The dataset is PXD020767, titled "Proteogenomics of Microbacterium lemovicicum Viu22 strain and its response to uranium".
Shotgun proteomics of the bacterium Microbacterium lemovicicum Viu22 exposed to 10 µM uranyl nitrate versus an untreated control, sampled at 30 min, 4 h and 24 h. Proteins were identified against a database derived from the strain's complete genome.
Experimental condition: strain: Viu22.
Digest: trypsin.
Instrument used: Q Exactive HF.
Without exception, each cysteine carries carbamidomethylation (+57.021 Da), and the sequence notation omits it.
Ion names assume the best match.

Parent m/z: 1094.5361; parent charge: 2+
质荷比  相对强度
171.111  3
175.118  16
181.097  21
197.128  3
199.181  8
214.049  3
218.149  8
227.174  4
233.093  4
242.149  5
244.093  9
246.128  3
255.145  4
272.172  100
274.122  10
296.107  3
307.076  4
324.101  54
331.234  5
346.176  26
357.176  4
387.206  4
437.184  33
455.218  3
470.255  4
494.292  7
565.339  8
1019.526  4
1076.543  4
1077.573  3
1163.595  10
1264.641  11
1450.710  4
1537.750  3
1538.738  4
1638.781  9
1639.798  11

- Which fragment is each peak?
  218.149 = y2 +AK | 331.234 = y3 +I | 494.292 = y4 +Y | 565.339 = y5 +A | 1019.526 = y9 | 1076.543 = y10 +G | 1163.595 = y11 +S | 1264.641 = y12 +T | 1450.710 = y13 +W | 1537.750 = y14 +S | 1638.781 = y15 +T | 324.101 = b2 +YC | 437.184 = b3 +L | 296.107 = a2 | 387.206 = int. CLI

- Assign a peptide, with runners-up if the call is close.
  YCLITSWTSGPELDAYIAK, probability 0.99

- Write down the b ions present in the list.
  b2 and b3.

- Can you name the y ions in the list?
  y2, y3, y4, y5, y9, y10, y11, y12, y13, y14 and y15.

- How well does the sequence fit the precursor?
  m/z (calc) = 1094.5352; error = +0.8 ppm.